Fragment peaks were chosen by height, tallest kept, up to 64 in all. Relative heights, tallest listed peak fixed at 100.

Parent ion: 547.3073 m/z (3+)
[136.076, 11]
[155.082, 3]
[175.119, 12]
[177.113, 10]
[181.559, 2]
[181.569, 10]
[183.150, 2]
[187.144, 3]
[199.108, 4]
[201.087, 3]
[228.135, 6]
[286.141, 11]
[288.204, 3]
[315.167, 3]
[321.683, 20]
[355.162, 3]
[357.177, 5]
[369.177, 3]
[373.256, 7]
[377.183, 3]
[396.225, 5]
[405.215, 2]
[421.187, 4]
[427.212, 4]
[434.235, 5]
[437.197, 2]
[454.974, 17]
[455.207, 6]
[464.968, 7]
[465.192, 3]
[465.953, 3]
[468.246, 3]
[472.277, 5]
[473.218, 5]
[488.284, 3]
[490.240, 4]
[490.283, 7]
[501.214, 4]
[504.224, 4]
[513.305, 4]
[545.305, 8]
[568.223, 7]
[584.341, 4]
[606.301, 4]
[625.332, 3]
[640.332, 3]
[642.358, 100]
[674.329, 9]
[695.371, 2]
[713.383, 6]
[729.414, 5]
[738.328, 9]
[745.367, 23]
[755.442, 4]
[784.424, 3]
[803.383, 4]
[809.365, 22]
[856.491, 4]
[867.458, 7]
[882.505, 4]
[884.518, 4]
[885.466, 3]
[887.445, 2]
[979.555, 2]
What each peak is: 175.119 y1+ +R, 373.256 y3+ +VV, 488.284 y4+ +D, 545.305 y5+ +G, 642.358 y6+ +P, 321.683 y6++, 755.442 y7+ +I, 856.491 y8+ +T, 228.135 b2+ +GK(+42.01), 315.167 b3+ +S, 513.305 b5+ +VV, 584.341 b6+ +A, 713.383 b7+ +E, 784.424 b8+ +A, 885.466 b9+ +T, 625.332 y6-NH3+, 396.225 b4-H2O+, 199.108 b4-NH3++, 695.371 b7-H2O+, 867.458 b9-H2O+, 434.235 b9-H2O++, 155.082 internal PG, 201.087 internal AE, 369.177 internal PGDV, 468.246 internal PGDVV
Top hit: GK(+42.01)SVVAEATIPGDVVR (prob. 85%) / (+42.01)-GKSVVAEATIPGDVVR (prob. 10%)
The site of the modification is ambiguous.
Modified residues: acetylation on K2 | Formula: C71H122N20O24 | Calculated mass: 1638.8941 Da | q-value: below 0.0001 | Protein: 3-hydroxy-3-methylglutaryl-coenzyme A reductase 1 (HMG1, P12683) | Residues: 860-875 | Taxon: Saccharomyces cerevisiae | Precursor neutral mass: 1638.900 Da | Order taken from the database: G1-K2

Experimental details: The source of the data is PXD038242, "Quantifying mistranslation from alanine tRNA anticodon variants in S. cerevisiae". The sample analysed here came from Saccharomyces cerevisiae. Digestion: trypsin. Spectra were recorded on Orbitrap Eclipse using HCD fragmentation.